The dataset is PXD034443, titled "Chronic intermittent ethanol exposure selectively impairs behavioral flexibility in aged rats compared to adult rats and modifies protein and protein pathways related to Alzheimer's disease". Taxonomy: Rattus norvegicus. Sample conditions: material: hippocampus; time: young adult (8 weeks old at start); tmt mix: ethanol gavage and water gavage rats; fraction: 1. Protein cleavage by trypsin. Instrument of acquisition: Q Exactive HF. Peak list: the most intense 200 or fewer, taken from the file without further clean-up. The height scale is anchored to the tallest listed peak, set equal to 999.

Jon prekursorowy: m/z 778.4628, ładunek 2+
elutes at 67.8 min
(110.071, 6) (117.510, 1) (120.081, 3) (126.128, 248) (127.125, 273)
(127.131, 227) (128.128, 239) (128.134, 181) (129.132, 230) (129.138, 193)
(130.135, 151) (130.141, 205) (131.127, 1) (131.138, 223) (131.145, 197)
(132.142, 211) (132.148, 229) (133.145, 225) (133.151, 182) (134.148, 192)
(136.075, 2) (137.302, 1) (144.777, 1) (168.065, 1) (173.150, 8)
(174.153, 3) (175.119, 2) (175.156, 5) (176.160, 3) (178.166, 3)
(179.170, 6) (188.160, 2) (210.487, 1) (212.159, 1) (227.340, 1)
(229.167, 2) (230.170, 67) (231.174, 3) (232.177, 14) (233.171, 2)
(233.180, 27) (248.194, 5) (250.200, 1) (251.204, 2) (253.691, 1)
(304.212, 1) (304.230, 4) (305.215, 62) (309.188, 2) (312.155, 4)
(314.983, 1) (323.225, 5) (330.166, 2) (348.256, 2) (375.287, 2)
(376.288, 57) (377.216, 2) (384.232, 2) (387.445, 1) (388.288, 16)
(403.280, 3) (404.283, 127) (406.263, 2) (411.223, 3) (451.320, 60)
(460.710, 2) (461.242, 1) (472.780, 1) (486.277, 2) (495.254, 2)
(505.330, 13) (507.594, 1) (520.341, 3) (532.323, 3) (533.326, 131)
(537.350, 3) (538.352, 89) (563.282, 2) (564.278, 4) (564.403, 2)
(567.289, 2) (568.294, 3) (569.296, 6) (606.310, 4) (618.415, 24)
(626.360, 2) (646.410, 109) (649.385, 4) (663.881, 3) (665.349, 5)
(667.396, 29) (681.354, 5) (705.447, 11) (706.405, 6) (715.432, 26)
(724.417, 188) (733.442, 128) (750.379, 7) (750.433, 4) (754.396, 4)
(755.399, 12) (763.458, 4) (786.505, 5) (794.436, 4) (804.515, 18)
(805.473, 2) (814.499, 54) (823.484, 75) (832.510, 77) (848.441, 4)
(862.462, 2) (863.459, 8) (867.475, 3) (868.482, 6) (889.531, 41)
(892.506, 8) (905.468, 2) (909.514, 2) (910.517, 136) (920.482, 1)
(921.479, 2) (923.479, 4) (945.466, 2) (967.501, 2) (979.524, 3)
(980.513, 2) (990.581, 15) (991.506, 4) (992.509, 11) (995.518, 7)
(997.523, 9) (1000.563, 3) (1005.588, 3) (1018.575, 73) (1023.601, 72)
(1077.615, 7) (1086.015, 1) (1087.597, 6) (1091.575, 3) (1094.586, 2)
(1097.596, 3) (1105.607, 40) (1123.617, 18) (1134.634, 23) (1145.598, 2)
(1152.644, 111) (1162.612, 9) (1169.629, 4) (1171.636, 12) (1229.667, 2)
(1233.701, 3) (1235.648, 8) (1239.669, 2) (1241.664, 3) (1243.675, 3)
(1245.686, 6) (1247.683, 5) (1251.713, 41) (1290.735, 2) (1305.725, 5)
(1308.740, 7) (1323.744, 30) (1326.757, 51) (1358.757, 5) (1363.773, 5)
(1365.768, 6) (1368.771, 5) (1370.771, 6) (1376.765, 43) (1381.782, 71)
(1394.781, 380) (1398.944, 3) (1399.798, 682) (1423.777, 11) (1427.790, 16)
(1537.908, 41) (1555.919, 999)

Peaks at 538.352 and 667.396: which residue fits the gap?
The two peaks differ by 129.044; this matches glutamate (E), residue mass 129.043.

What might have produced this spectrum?
[TMTpro]-VELSVGESK[TMTpro], very high, 99%

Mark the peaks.
126.128 [tag reporter], 127.125 [tag reporter], 127.131 [tag reporter], 128.128 [tag reporter], 128.134 [tag reporter], 129.132 [tag reporter], 129.138 [tag reporter], 130.135 [tag reporter], 130.141 [tag reporter], 131.138 [tag reporter], 131.145 [tag reporter], 132.142 [tag reporter], 132.148 [tag reporter], 133.145 [tag reporter], 133.151 [tag reporter], 134.148 [tag reporter], 305.215 [whole tag], 312.155 [int ELS-H2O], 330.166 [int ELS], 376.288 [a1], 404.283 [b1], 451.320 [y1], 505.330 [a2], 520.341 [y2-H2O], 533.326 [b2], 538.352 [y2], 618.415 [a3], 646.410 [b3], 649.385 [y3-H2O], 667.396 [y3], 705.447 [a4], 706.405 [y4-H2O], 715.432 [b4-H2O], 724.417 [y4], 733.442 [b4], 804.515 [a5], 805.473 [y5-H2O], 814.499 [b5-H2O], 823.484 [y5], 832.510 [b5], 889.531 [b6], 892.506 [y6-H2O], 910.517 [y6], 990.581 [a7], 1000.563 [b7-H2O], 1005.588 [y7-H2O], 1018.575 [b7], 1023.601 [y7], 1077.615 [a8], 1087.597 [b8-H2O], 1105.607 [b8], 1134.634 [y8-H2O], 1152.644 [y8], 1555.919 [parent]

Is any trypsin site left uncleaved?
Count: 0.

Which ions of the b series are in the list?
b1, b2, b3, b4, b5, b6, b7 and b8.

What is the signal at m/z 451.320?
It is y1 at m/z 451.320: the last residue (K), charge 1+.